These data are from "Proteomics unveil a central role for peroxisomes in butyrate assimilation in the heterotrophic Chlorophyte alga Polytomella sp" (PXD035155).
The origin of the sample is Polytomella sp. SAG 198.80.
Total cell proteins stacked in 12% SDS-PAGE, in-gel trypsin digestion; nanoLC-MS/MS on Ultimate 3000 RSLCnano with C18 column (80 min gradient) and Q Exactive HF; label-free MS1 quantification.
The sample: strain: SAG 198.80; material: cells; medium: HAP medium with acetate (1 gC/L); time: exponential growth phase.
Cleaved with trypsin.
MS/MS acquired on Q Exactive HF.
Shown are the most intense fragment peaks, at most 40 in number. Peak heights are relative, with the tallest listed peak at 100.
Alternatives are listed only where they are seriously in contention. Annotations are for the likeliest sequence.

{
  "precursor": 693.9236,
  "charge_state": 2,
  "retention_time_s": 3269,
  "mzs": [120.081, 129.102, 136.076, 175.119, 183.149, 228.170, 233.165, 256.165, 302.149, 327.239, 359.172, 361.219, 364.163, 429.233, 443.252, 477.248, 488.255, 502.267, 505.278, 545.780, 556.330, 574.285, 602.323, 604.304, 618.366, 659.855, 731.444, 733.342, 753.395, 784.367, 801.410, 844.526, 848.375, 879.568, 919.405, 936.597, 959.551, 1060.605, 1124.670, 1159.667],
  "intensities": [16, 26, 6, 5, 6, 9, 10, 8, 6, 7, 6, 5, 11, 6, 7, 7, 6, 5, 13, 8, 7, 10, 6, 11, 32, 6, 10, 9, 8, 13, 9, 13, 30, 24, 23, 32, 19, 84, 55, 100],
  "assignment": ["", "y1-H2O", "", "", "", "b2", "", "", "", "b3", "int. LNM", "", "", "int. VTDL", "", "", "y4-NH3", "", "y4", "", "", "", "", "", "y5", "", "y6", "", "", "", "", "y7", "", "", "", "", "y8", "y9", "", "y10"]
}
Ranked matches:
  VKVTDLILNMIK (prob. 99%)
Formula: C63H115N15O17S
Calculated monoisotopic mass: 1385.8316 Da
Mass error: +0.7 ppm
Protein match: ACT domain-containing protein (PPAR00522_LOCUS12570, A0A7S0V0Y4)
Protein positions: 132-143
Observed mass: 1385.833 Da
Order taken from the database: V1-K2, N9-K12
Probable co-eluting peptide: ELMPLFTDLTADEQDSVR [z=3] - 175.119 -> y1, 361.219 -> y3, 604.304 -> y5, 733.342 -> y6, 848.375 -> y7, 919.405 -> y8